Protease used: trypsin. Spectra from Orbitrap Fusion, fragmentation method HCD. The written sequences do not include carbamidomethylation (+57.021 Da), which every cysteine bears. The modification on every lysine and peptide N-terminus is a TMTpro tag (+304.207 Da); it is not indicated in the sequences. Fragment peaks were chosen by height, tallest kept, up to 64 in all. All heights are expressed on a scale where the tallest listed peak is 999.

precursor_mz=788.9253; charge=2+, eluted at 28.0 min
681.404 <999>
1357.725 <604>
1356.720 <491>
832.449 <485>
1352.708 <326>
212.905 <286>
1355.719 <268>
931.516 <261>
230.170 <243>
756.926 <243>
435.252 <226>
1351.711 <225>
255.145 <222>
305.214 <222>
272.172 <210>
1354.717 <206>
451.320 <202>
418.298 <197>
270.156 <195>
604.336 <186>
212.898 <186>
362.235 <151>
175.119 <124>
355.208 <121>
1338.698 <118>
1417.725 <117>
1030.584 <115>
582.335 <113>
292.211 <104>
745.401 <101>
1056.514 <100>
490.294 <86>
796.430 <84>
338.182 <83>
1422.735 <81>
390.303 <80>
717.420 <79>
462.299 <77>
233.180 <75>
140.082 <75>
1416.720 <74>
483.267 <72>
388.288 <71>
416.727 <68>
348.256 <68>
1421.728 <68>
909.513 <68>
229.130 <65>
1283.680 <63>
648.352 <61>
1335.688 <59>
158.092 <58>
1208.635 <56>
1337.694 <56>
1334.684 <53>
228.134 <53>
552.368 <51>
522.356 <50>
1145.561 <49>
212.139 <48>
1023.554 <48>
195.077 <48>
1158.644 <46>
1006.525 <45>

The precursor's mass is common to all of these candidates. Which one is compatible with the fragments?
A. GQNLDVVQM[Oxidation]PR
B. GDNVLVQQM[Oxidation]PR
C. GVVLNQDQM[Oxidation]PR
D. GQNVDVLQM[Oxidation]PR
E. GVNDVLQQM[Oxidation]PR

GQNLDVVQM[Oxidation]PR (A). b and y ions matched: 11 for A, 5 for B, 5 for C, 7 for D and 5 for E.

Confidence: 99%
Fragment matches:
175.12 y1
272.17 y2
745.40 y6
362.24 b1
490.29 b2
604.34 b3
717.42 b4
832.45 b5
931.52 b6
1030.58 b7
1158.64 b8
158.09 y1-NH3
255.15 y2-NH3
355.21 y3-CH4SO
483.27 y4-CH4SO
582.34 y5-CH4SO
681.40 y6-CH4SO
796.43 y7-CH4SO
909.51 y8-CH4SO
1023.55 y9-CH4SO
462.30 a2
756.93 p-CH4SO^2
305.21 intact tag